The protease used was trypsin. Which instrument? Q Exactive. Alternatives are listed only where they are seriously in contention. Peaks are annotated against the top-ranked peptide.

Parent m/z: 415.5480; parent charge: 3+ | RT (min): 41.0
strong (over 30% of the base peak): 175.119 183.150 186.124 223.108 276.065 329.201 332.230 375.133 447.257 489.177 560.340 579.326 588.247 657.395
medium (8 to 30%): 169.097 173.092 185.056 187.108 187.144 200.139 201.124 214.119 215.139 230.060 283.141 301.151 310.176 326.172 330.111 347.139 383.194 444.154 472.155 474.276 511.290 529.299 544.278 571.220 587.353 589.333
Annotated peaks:
m/z 186.124: int(GK)
m/z 214.119: int(VN)
m/z 276.065: b2
m/z 301.151: int(DGK)
m/z 326.172: int(PLD)
m/z 329.201: y6 2+
m/z 332.230: y3
m/z 347.139: a3
m/z 375.133: b3
m/z 383.194: int(PLDG)
m/z 447.257: y4
m/z 472.155: b4-NH3
m/z 489.177: b4
m/z 511.290: int(PLDGK)
m/z 560.340: y5
m/z 571.220: b5-NH3
m/z 588.247: b5
m/z 657.395: y6
Assignment: C(+57.02)DVNVPLDGKK
P(correct): 99%
Alternatives: none close
Molecular formula: C52H89N15O18S | Calculated monoisotopic mass: 1243.6231 Da | Explained intensity: 63% | Backbone bonds with an ion: 7 of 10 | Measured neutral mass: 1243.622 Da | Order not shown by the fragments: C1-D2, G9-K11